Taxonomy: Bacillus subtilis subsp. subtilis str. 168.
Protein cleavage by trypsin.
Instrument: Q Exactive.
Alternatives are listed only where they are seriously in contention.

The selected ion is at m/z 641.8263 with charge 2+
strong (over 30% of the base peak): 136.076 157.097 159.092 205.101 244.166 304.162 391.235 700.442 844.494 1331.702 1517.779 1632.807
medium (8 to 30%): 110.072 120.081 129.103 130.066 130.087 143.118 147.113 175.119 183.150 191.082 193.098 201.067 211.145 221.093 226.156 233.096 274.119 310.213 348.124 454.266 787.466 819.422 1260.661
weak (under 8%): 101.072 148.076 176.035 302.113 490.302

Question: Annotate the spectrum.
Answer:
147.11 y1
244.17 y2
391.24 y3
490.30 y4
700.44 y6
787.47 y7
844.49 y8
221.09 b2
129.10 y1-H2O
130.09 y1-NH3
226.16 y2-H2O
193.10 a2
183.15 int PL-CO
211.15 int PL
310.21 int PLV
120.08 Imm-F
136.08 Imm-Y
159.09 Imm-W

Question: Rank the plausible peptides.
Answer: YGW(diox)GSPLVFPK
Estimated probability: 90%

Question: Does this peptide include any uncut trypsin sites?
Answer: None present.